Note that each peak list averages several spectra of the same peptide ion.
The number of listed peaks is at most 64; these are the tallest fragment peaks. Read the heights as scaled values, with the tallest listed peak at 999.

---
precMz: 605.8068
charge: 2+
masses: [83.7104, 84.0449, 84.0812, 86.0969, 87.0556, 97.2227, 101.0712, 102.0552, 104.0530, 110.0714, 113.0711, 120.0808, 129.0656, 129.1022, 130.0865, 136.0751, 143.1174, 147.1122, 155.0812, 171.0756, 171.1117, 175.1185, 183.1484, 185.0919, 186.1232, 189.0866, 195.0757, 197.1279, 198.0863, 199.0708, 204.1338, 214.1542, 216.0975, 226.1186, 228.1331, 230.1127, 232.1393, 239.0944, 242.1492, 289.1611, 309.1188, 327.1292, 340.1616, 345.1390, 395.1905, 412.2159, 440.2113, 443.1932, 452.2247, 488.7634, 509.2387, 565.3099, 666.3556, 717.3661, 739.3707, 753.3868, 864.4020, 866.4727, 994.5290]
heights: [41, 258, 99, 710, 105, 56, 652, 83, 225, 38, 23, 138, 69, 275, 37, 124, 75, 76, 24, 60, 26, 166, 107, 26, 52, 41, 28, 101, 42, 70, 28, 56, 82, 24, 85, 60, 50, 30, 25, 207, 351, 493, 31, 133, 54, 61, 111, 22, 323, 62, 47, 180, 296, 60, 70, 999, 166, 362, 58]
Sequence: ESQISTLYGGR
Conf.: firm
Also possible: n/a
Formula: C51H83N15O19
Protein: ATP-dependent zinc metalloprotease FtsH (ftsH, P0AAI3)
Location: 463-473
Protein's organism: Escherichia coli
Stretches of unproven order: E1-S2
Ions assigned:
* 175.1185 = y1
* 232.1393 = y2
* 289.1611 = y3
* 452.2247 = y4
* 565.3099 = y5
* 666.3556 = y6
* 753.3868 = y7
* 866.4727 = y8
* 994.5290 = y9
* 345.1390 = b3
* 488.7634 = y9-H2O^2
* 199.0708 = b2-H2O
* 327.1292 = b3-H2O
* 440.2113 = b4-H2O
* 102.0552 = a1
* 189.0866 = a2
* 198.0863 = internal SQ-H2O
* 214.1542 = internal QI-CO
* 216.0975 = internal SQ
* 242.1492 = internal QI
* 84.0449 = E-H2O immonium
* 86.0969 = L/I immonium
* 101.0712 = Q immonium
* 136.0751 = Y immonium

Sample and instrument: The sample is from Escherichia coli. The spectra were recorded with HCD fragmentation.